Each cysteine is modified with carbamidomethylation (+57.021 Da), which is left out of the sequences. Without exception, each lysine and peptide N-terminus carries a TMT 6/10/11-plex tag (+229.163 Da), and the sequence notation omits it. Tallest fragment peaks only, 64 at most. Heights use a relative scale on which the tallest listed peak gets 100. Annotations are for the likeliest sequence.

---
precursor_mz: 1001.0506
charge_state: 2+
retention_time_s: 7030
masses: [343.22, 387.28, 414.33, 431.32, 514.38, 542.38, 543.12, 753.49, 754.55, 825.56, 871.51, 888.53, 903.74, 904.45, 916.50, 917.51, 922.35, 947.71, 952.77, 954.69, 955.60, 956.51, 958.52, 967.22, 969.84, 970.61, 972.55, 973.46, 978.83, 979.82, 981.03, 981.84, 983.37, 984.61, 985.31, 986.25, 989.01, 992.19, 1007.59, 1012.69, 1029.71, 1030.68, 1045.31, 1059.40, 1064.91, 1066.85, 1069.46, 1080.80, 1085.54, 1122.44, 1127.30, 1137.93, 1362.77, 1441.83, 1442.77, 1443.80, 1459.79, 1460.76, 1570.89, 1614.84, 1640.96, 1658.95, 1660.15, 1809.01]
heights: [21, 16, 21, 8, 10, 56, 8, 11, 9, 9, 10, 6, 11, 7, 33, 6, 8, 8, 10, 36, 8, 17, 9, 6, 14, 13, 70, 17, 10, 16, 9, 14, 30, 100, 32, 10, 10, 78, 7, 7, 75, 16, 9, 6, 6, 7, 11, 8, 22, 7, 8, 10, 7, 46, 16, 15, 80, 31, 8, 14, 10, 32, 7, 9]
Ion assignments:
- 343.22: b1
- 387.28: y3
- 414.33: b2
- 514.38: a3
- 542.38: b3
- 753.49: b5
- 888.53: a6
- 916.50: b6
- 917.51: b6 iso1
- 972.55: y8
- 973.46: y8 iso1
- 992.19: precursor-H2O(2+)
- 1012.69: b7-NH3
- 1029.71: b7
- 1030.68: b7 iso1
- 1085.54: y9
- 1362.77: y11
- 1459.79: y12
- 1460.76: y12 iso1
- 1570.89: y13-NH3
- 1614.84: b12
- 1640.96: y14-H2O
- 1658.95: y14
- 1809.01: b14-H2O
Call: IAQPNYIP(+15.99)TQQDVLR [likely, 70%]
Observed mass: 2000.087 Da

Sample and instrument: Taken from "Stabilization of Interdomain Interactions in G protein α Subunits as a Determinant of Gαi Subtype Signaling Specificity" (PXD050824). Sample species: Homo sapiens. The enzyme used for digestion was trypsin. Instrument: Orbitrap Fusion (fragmentation by CID). Fragment tolerance: 0.5 m/z.